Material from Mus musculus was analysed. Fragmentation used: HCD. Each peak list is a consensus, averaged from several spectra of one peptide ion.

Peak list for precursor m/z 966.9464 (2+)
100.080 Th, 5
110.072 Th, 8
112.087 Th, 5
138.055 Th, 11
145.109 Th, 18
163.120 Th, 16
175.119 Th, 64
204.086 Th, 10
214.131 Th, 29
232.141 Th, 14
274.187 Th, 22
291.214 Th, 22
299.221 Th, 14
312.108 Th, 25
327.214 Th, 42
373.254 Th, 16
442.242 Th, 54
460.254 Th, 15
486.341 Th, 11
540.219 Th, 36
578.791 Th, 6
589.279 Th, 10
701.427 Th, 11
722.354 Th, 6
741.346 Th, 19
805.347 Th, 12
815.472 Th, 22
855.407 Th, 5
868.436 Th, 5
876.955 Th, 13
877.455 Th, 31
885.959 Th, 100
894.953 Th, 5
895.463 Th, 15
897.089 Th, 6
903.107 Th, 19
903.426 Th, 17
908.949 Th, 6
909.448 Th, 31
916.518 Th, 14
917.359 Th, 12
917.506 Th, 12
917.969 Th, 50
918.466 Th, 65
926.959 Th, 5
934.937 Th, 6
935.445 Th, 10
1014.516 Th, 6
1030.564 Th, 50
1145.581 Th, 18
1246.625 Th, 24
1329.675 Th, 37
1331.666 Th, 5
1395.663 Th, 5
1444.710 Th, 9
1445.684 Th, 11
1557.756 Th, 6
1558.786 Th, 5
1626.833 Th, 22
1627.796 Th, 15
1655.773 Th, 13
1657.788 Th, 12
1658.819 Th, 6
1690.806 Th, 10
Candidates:
#1 [iTRAQ4plex]-S[Phospho]LDM[Oxidation]TDNTNSQLVVR (almost certain, 99%)
Modifications: an iTRAQ 4-plex tag on the N-terminus, phosphorylation on S1 and oxidation on M4
Elemental formula: C72[13C]3H130N22[15N]O32PS
Calculated mass: 1931.8782 Da
Protein match: Rho guanine nucleotide exchange factor 7 (Arhgef7, Q9ES28)
Residues: 155-169
Species: Mus musculus
Residues whose order the peaks leave open: L2-D3, S10-Q11
What each peak is: y1 +R at 175.119, y2 +V at 274.187, y3 +V at 373.254, y4 +L at 486.341, y6 +SQ at 701.427, y7 +N at 815.472, y8 +T at 916.518, y9 +N at 1030.564, y10 +D at 1145.581, y11 +T at 1246.625, b1 +[iTRAQ4plex]-S[Phospho] at 312.108, b3 +LD at 540.219, y12-CH4SO at 1329.675, y13-CH4SO at 1444.710, b2-H3PO4 at 327.214, b3-H3PO4 at 442.242, b4-H3PO4 at 589.279, b6-H3PO4 at 805.347, precursor-H3PO4++ at 917.969, precursor-CH4SO++ at 934.937, Imm-R-NH3 at 112.087, cleaved tag at 145.109, y8 isotope at 917.506, precursor-H3PO4++ isotope at 918.466, precursor-CH4SO++ isotope at 935.445